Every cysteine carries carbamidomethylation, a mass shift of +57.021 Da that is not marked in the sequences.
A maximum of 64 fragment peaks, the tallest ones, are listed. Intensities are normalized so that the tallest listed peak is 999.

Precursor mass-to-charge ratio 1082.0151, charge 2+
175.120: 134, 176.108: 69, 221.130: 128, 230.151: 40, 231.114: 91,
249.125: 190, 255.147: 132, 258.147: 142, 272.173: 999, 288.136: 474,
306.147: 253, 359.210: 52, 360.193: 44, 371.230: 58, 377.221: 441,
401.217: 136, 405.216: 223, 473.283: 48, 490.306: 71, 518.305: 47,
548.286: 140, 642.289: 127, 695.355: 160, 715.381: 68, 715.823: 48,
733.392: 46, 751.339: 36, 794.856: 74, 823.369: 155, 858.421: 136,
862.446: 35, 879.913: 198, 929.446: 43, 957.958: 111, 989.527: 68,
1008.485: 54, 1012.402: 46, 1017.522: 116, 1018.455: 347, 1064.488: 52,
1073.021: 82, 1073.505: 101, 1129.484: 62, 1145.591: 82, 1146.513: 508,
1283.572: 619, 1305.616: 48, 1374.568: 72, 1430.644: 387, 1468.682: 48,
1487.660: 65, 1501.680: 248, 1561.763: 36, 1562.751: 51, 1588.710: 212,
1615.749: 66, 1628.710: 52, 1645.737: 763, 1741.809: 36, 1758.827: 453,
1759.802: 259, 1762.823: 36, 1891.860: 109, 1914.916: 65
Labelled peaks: 272.173 = y2; 1645.737 = y13; 1283.572 = y9; 1146.513 = y8; 288.136 = b3-H2O; 1758.827 = y14; 377.221 = a4; 1430.644 = y10; 1018.455 = y7; 306.147 = b3; 1501.680 = y11; 405.216 = b4; 1588.710 = y12; 879.913 = y14^2+; 249.125 = b2; 695.355 = y5; 823.369 = y13^2+; 258.147 = TGV internal; 548.286 = y4; 858.421 = y6; 401.217 = y3; 175.120 = y1; 255.147 = y2-NH3; 221.130 = a2; 642.289 = y9^2+; 1017.522 = b10; 957.958 = y16^2+; 1891.860 = b16; 1073.505 = prec-NH3^2+; 231.114 = b2-H2O; 1073.021 = prec-H2O^2+; 1145.591 = b11; 794.856 = y12^2+; 490.306 = a5; 715.381 = b8-H2O; 989.527 = a10; 1615.749 = b14; 1914.916 = y16; 1129.484 = y8-NH3; 371.230 = TGVL internal; 1008.485 = y17^2+; 1628.710 = y13-NH3; 715.823 = y10^2+; 1468.682 = b13; 1305.616 = b12; 518.305 = b5; 733.392 = b8; 929.446 = y15^2+; 751.339 = y11^2+; 1762.823 = b15; 862.446 = b9-H2O
ID: FTGVLGSAFHQCYFFEPR - secure, 99%
Chemical formula: C102H139N25O26S
Calculated monoisotopic mass: 2162.0044 Da
Precursor error: +5.2 ppm
Explained intensity: 92%
Backbone bonds with an ion: 17 of 17
Observed mass: 2162.016 Da

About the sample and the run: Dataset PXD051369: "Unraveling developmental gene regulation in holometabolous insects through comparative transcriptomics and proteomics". This sample is of Bombyx mori origin. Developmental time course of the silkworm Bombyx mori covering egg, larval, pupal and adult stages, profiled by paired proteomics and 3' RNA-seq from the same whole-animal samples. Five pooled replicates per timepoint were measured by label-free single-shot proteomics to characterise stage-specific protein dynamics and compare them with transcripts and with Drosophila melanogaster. Conditions of this sample: material: whole animal; time: egg, freshly laid (white); stage: egg. Proteins were cut into peptides with trypsin. Fragmentation was carried out by HCD, with Orbitrap Exploris 480 as the instrument.